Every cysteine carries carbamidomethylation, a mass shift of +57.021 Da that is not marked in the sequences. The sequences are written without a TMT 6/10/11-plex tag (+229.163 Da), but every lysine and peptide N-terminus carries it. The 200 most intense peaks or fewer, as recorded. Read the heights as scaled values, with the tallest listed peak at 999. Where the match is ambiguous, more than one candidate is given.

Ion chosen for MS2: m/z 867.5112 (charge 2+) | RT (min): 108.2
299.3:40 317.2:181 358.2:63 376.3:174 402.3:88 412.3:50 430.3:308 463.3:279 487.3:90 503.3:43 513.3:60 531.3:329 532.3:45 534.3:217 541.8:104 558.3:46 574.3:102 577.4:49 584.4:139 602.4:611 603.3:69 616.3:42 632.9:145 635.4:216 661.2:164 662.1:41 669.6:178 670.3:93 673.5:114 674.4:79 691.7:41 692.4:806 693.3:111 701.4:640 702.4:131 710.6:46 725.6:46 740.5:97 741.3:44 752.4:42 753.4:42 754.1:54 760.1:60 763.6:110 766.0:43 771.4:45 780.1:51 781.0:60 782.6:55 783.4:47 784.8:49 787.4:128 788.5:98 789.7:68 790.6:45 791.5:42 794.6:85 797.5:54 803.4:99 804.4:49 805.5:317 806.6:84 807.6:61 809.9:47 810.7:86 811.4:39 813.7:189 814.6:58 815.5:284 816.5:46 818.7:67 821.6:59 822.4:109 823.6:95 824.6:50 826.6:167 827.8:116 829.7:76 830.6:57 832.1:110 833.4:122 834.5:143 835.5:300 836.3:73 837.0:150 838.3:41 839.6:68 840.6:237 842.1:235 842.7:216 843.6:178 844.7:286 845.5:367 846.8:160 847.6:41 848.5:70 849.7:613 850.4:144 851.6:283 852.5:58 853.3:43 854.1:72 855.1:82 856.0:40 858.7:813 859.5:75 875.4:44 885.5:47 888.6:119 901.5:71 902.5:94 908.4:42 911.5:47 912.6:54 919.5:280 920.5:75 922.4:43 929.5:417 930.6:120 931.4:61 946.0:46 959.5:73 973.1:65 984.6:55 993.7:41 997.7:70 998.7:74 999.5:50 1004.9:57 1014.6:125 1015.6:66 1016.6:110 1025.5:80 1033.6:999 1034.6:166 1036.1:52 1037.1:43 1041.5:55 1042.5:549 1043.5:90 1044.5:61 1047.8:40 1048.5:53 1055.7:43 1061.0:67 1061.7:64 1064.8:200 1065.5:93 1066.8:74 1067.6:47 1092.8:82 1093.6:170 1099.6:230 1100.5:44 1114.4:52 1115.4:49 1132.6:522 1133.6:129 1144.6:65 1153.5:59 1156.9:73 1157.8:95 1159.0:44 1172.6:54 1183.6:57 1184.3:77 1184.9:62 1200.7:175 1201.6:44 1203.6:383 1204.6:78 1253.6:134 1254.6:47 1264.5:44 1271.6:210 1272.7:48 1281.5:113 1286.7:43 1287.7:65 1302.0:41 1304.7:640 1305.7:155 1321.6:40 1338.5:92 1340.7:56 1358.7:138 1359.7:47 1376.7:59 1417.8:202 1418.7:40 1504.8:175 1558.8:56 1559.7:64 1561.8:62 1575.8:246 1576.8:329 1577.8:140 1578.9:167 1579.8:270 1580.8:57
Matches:
- SITAVNNLGTASK	very strong
PTMs: only the fixed ones
Mass error: -0.6 ppm
Intensity explained: 50%
Backbone bonds with an ion: 12 of 12
Protein: Titin (Ttn, A2ASS6)
Position in protein: 17984-17996
Observed mass: 1733.008 Da
Fragment matches:
y8+: 1033.6
parent-H2O++: 858.7
y5+: 692.4
b5+: 701.4
y11+: 1304.7
b4+: 602.4
b8+: 1042.5
y9+: 1132.6
b7+: 929.5
y10+: 1203.6
b3+: 531.3
y6+: 805.5
b2+: 430.3
b6+: 815.5
y7+: 919.5
y2+: 463.3
b9+: 1099.6
y3+: 534.3
y4+: 635.4
b11+: 1271.6
y12+: 1417.8
b1+: 317.2
b10+: 1200.7
y1+: 376.3
y8+ isotope: 1034.6
y11+ isotope: 1305.7
b4-H2O+: 584.4
b12+: 1358.7
b11-H2O+: 1253.6
b5+ isotope: 702.4
y9+ isotope: 1133.6
y6-H2O+ or a6+: 787.4
a8+: 1014.6
b7+ isotope: 930.6
a5+: 673.5
y5+ isotope: 693.3
a4+: 574.3
y7-NH3+: 902.5
b8+ isotope: 1043.5
a2+: 402.3
y6+ isotope: 806.6
b8-NH3+: 1025.5
y10+ isotope: 1204.6
y7+ isotope: 920.5
b4+ isotope: 603.3
y11-NH3+: 1287.7
y1-H2O+: 358.2
b3-H2O+: 513.3
b10-NH3+: 1183.6
b12-H2O+: 1340.7
b6-H2O+: 797.5
b7-NH3+: 912.6
b2-H2O+: 412.3
b11+ isotope: 1272.7
b7-H2O+: 911.5
b12+ isotope: 1359.7
b6+ isotope: 816.5
b3+ isotope: 532.3
b9+ isotope: 1100.5
b10+ isotope: 1201.6
a3+: 503.3
y11-H2O+: 1286.7
y12+ isotope: 1418.7

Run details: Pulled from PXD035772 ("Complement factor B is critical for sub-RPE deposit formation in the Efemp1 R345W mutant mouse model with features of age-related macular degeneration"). Organism: Mus musculus. Digestion: trypsin. Spectra from Orbitrap Fusion Lumos, fragmentation method CID. The fragment scans are low resolution (about ±0.5 m/z).